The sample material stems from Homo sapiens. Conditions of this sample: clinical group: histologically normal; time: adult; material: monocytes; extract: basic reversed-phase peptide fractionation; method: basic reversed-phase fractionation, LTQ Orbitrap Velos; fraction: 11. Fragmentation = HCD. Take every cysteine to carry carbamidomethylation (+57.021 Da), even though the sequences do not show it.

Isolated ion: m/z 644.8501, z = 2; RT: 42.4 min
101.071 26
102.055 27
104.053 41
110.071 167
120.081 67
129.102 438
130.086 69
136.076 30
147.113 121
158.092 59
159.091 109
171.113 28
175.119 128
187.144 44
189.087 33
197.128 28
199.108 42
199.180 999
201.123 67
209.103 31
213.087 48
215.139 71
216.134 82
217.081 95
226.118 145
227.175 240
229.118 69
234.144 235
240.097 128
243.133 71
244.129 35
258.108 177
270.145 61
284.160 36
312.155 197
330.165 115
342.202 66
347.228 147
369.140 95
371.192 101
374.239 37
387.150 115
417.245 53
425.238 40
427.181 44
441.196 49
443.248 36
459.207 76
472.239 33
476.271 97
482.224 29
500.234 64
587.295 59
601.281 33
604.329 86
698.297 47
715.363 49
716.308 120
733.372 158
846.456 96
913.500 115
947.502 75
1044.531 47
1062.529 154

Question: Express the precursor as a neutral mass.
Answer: 1287.686 Da, the result of (m/z minus 1.00728) times 2.

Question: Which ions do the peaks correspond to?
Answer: 147.11 [y1] | 234.14 [y2] | 347.23 [y3] | 476.27 [y4] | 604.33 [y5] | 733.37 [y6] | 846.46 [y7] | 947.50 [y8] | 1062.53 [y9] | 227.18 [b2] | 342.20 [b3] | 443.25 [b4] | 129.10 [y1-H2O] | 130.09 [y1-NH3] | 216.13 [y2-H2O] | 715.36 [y6-H2O] | 425.24 [b4-H2O] | 199.18 [a2] | 187.14 [TL-CO internal] | 189.09 [DT-CO internal] | 197.13 [TL-H2O internal] | 201.12 [IS internal] | 215.14 [TL internal] | 217.08 [DT internal] | 229.12 [LD internal] | 240.10 [EQ-H2O internal] | 243.13 [LE internal] | 258.11 [EQ internal] | 312.16 [LDT-H2O internal] | 330.17 [LDT internal] | 369.14 [EQE-H2O internal] | 371.19 [LEQ internal] | 387.15 [EQE internal] | 459.21 [DTLE internal] | 472.24 [TLEQ internal] | 500.23 [LEQE internal] | 101.07 [immonium Q] | 102.06 [immonium E]

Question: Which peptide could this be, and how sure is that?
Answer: LLDTLEQEISK
Conf.: 0.99
Competing matches: none in contention

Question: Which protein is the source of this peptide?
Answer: Biogenesis of lysosome-related organelles complex 1 subunit 6 (BLOC1S6, Q9UL45), residues 81 to 91.

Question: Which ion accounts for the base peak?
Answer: m/z 199.180 is due to a2, that is, the first 2 residues (LL), charge 1+, minus CO.

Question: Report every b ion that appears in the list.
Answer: b2, b3 and b4.

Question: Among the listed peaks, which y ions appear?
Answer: y1, y2, y3, y4, y5, y6, y7, y8 and y9.